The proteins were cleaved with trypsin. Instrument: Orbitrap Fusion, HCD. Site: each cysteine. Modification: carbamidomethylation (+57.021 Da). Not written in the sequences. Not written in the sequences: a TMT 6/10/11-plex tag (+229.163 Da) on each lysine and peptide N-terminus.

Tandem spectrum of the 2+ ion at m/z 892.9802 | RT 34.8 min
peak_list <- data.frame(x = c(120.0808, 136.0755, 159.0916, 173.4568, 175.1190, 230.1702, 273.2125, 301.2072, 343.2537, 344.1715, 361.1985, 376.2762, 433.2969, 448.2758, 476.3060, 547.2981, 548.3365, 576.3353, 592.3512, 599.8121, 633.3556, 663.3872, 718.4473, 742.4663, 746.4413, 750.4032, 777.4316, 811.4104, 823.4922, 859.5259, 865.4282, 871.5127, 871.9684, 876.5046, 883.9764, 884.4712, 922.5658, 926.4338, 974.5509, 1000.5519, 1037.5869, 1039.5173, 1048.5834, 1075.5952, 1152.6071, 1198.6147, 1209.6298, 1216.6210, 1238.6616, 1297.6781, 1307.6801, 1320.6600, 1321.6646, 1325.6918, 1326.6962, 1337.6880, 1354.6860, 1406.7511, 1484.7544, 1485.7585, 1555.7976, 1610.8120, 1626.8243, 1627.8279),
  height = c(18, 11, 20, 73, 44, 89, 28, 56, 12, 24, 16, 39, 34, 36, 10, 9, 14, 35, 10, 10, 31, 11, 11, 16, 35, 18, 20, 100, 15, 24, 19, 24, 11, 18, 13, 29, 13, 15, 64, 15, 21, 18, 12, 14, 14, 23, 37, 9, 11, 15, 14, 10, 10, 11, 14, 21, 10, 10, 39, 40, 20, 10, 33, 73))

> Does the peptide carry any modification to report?
None to report.

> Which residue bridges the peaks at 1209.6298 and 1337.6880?
gap=128.0582; residue=glutamine (Q); residue mass=128.0586

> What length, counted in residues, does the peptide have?
13 amino acid residues.

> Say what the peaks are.
m/z 175.1190: y1
m/z 361.1985: y2
m/z 547.2981: y4
m/z 811.4104: y6
m/z 926.4338: y7
m/z 1039.5173: y8
m/z 1152.6071: y9
m/z 1209.6298: y10
m/z 1337.6880: y11
m/z 1484.7544: y12
m/z 301.2072: b1
m/z 448.2758: b2
m/z 576.3353: b3
m/z 633.3556: b4
m/z 746.4413: b5
m/z 859.5259: b6
m/z 974.5509: b7
m/z 1075.5952: b8
m/z 1238.6616: b9
m/z 1325.6918: b10
m/z 344.1715: y2-17
m/z 1320.6600: y11-17
m/z 1307.6801: b10-18
m/z 1406.7511: b11-18
m/z 273.2125: a1
m/z 548.3365: a3
m/z 718.4473: a5
m/z 883.9764: prec-18(2+)
m/z 884.4712: prec-17(2+)
m/z 120.0808: immonium F
m/z 136.0755: immonium Y
m/z 159.0916: immonium W
m/z 230.1702: intact tag
m/z 1321.6646: y11-17 iso1
m/z 1326.6962: b10 iso1
m/z 1485.7585: y12 iso1

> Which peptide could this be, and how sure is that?
* AFQGLLDTYSVWR | 99%

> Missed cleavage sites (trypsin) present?
No, none.

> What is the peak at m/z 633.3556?
The peak at m/z 633.3556 comes from b4, that is, the first 4 residues (AFQG), charge 1+.